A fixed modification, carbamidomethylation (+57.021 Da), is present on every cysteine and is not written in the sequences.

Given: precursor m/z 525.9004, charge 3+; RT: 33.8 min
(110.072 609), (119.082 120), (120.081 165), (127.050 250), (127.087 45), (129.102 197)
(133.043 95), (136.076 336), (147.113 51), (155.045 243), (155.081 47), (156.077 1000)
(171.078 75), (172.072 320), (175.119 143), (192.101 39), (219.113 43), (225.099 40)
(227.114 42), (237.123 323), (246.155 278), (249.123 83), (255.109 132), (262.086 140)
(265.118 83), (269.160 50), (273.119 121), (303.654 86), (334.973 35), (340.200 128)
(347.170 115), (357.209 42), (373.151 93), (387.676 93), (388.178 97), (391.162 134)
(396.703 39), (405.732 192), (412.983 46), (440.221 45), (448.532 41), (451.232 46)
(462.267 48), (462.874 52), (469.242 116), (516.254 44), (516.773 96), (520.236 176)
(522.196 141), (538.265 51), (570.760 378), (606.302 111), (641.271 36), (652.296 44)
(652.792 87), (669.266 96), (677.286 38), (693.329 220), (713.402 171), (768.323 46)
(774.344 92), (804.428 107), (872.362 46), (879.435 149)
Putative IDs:
1) GNTYTCSVSHEALH [very high, 99%]
Modifications: only the fixed ones
Molecular formula: C65H98N20O24S
Mass error: +0.6 ppm
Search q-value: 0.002
Termini: one end was not made by the enzyme
Residues whose order the peaks leave open: G1-N2
Identified fragments:
  156.08 y(1)
  269.16 y(2)
  340.20 y(3)
  469.24 y(4)
  606.30 y(5)
  303.65 y(5)++
  693.33 y(6)
  347.17 y(6)++
  396.70 y(7)++
  879.44 y(8)
  440.22 y(8)++
  520.24 y(9)++
  570.76 y(10)++
  652.30 y(11)++
  172.07 b(2)
  273.12 b(3)
  451.23 y(4)-H2O
  155.05 b(2)-NH3
  255.11 b(3)-H2O
  225.10 internal SH
  237.12 internal TY-CO
  262.09 internal TC
  265.12 internal TY
  110.07 immonium H
  133.04 immonium C(cam)
  136.08 immonium Y

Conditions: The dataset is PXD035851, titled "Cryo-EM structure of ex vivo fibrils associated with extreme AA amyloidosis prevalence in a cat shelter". The sample material stems from Felis catus. Recorded for this sample: strain: domestic short hair; material: kidney; health: AA amyloidosis with renal failure; setting: animal shelter. The digest was prepared with trypsin. The spectra come from Q Exactive, and fragmentation was by HCD.